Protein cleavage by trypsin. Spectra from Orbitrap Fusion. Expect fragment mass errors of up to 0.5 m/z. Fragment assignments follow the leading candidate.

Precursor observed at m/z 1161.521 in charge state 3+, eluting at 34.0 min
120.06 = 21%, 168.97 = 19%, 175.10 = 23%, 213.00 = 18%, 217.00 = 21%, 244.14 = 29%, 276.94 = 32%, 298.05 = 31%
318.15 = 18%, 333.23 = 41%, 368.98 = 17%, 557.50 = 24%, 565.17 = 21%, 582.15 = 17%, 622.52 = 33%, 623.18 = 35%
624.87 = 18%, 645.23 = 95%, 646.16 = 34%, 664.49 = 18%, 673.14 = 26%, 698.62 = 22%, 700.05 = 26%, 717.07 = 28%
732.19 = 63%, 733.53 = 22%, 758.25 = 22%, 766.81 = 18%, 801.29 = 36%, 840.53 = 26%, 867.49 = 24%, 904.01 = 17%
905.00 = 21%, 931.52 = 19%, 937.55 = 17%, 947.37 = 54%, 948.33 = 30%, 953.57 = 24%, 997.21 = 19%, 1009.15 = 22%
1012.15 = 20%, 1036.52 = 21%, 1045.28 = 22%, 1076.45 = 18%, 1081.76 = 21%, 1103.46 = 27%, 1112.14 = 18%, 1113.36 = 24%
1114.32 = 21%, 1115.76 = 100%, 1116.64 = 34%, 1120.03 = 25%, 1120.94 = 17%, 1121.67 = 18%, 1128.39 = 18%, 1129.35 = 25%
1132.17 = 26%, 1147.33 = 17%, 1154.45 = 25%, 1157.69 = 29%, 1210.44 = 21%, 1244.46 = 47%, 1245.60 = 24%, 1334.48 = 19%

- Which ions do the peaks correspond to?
  - 120.06: immonium F
- 175.10: y1
- 333.23: y3
- 623.18: y12(2+)
- 645.23: y6
- 646.16: y6 M+1
- 700.05: b5
- 732.19: y7
- 766.81: b13(2+)
- 801.29: b6
- 840.53: b14(2+)
- 905.00: b15(2+)
- 947.37: y9
- 948.33: y9 M+1
- 1012.15: b17(2+)
- 1076.45: y10
- 1120.03: b19(2+)
- 1129.35: y11-18
- 1147.33: y11 or y21(2+)
- 1244.46: y12
- 1245.60: y12 M+1

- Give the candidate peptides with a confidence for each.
  (ac)-MNQFHTPSFGDEVFELTDTPAESQSPSQASR, 0.99

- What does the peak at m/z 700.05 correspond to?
  The signal at m/z 700.05 corresponds to b5, namely the first 5 residues (MNQFH), charge 1+.

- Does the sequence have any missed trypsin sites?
  None present.

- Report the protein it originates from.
  LP01188p (Tox4, Q9W0D2, Drosophila melanogaster), residues 1 to 31.